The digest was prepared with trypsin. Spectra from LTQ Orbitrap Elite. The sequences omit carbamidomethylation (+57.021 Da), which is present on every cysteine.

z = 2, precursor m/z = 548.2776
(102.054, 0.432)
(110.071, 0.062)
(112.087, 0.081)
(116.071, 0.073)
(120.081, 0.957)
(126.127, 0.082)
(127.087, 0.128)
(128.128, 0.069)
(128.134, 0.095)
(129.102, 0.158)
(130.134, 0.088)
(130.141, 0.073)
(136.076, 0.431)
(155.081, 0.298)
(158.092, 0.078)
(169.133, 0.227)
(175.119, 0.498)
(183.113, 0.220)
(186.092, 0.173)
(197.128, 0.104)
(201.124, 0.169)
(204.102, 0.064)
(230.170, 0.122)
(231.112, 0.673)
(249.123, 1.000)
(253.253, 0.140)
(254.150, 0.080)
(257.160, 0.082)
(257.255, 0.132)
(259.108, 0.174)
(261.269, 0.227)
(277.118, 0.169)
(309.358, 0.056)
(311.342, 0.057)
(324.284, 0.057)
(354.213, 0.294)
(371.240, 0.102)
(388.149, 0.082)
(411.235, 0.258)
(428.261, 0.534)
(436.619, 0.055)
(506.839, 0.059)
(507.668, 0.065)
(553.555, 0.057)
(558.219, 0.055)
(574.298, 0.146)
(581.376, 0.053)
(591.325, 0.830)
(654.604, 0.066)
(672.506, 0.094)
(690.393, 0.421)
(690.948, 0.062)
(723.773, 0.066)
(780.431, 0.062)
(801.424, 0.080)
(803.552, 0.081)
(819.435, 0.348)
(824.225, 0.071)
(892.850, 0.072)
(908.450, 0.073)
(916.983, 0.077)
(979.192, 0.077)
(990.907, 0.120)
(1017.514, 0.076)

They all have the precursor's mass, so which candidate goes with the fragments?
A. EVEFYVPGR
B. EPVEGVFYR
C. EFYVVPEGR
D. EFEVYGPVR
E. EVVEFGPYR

Option: D; peptide: EFEVYGPVR. Matched ions (b and y): 3 for A, 1 for B, 3 for C, 7 for D and 1 for E.

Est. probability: 99%
Fragment ions: 102.05 = a1+ | 112.09 = Imm-R-NH3 | 120.08 = Imm-F | 127.09 = internal-GP-CO | 136.08 = Imm-Y | 155.08 = internal-GP | 158.09 = y1-NH3+ | 169.13 = internal-PV-CO | 175.12 = y1+ | 197.13 = internal-PV | 249.12 = a2+ | 254.15 = internal-GPV | 257.16 = y2-NH3+ | 259.11 = b2-H2O+ | 277.12 = b2+ | 354.21 = y3-NH3+ | 371.24 = y3+ | 388.15 = b3-H2O+ | 411.24 = y4-NH3+ | 428.26 = y4+ | 574.30 = y5-NH3+ | 591.33 = y5+ | 690.39 = y6+ | 801.42 = y7-H2O+ | 819.44 = y7+